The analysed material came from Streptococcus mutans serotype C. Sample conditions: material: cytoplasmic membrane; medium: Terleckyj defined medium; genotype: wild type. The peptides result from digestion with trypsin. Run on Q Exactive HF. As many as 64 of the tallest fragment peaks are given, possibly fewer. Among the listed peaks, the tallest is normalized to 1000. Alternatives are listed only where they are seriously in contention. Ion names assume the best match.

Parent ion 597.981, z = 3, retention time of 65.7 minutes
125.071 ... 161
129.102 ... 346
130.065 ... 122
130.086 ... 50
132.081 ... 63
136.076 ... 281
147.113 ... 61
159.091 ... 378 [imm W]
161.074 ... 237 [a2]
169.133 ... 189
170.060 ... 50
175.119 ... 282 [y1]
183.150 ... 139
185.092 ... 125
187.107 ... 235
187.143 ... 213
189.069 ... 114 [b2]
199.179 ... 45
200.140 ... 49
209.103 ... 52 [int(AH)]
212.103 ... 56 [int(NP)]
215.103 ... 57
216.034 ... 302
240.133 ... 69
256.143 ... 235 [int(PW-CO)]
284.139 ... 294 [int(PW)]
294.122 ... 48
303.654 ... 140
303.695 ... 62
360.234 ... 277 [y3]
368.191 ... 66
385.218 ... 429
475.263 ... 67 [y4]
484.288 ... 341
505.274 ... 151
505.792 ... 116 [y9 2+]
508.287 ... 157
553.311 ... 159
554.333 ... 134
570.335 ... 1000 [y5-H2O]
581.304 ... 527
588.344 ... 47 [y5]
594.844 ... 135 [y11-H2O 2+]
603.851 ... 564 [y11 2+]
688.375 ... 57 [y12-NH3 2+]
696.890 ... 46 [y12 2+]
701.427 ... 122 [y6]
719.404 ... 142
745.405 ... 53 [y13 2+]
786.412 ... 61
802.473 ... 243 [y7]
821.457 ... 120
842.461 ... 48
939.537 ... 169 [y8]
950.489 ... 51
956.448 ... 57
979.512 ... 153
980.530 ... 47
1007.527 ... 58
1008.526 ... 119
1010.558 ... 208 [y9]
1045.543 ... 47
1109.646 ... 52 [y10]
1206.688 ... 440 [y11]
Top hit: GMNPWPVAHTLLDGKR, probability 99%
Modified residues: none
Formula: C80H126N24O21S
Cleavages seen: 13 of 15
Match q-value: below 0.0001
Protein match: Methionyl-tRNA formyltransferase (fmt, Q8DVK4)